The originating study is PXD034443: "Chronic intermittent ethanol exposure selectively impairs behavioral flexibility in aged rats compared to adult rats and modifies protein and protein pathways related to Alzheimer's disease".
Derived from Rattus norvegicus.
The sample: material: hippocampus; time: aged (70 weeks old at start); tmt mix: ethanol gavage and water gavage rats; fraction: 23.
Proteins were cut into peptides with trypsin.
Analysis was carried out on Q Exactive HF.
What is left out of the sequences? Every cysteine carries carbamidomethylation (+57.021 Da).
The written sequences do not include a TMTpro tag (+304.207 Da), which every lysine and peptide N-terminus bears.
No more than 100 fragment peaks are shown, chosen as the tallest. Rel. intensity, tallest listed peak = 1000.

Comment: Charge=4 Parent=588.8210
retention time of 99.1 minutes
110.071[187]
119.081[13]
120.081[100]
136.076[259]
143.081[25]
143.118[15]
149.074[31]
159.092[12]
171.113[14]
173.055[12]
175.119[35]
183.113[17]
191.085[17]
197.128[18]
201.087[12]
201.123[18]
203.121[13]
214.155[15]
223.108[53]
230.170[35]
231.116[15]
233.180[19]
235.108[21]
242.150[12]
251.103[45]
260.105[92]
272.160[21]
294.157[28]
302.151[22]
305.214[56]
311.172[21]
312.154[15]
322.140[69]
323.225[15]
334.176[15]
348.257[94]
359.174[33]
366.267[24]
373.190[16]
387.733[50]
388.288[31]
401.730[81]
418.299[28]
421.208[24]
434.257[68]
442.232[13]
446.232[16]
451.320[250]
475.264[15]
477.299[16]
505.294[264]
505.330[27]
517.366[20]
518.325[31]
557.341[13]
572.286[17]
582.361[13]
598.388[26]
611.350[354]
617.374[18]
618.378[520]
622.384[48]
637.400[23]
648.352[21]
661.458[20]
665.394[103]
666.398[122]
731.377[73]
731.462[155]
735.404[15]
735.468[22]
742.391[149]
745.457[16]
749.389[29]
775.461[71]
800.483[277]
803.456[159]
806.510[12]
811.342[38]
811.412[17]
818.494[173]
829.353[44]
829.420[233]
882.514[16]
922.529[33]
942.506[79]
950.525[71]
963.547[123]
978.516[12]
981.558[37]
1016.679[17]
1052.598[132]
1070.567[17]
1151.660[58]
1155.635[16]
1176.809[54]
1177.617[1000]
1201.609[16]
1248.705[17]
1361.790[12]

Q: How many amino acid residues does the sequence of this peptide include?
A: 15 residues long.

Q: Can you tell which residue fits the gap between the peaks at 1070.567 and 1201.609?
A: Here the gap is 131.042, a match for methionine (M) with its residue mass of 131.040.

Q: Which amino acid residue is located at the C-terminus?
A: Lysine [K].

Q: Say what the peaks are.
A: {"y1": 451.320, "y2": 611.350, "y3": 742.391, "y4": 829.420, "y5": 942.506, "y6": 1070.567, "y7": 1201.609, "y11^2": 811.412, "b1": 434.257, "b2": 505.294, "b3": 618.378, "b4": 731.462, "b5": 818.494, "b6": 981.558, "b7": 1052.598, "b8": 1151.660, "b5-H2O": 800.483, "b6-H2O": 963.547, "a2": 477.299, "internal AV-CO": 143.118, "internal AV": 171.113, "internal IS-H2O": 183.113, "internal IS": 201.123, "internal VM-CO": 203.121, "internal QI-CO": 214.155, "internal SY-CO": 223.108, "internal VM": 231.116, "internal YA": 235.108, "internal QI": 242.150, "internal SY": 251.103, "internal MQ": 260.105, "internal AVM": 302.151, "internal SYA": 322.140, "internal YAV": 334.176, "internal VMQ": 359.174, "internal MQI": 373.190, "internal SYAV": 421.208, "Y immonium": 136.076, "whole tag": 305.214}

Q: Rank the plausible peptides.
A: EALISYAVMQISMCK, 99%

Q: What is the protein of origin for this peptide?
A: Sorting nexin-4 (Snx4, A0A8I6AAD8), residues 420 to 434 (shared; other genes: 1).

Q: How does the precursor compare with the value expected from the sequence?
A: m/z (calc) = 588.8210; error = 0.0 ppm.

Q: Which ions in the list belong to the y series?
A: y1, y2, y3, y4, y5, y6, y7 and y11.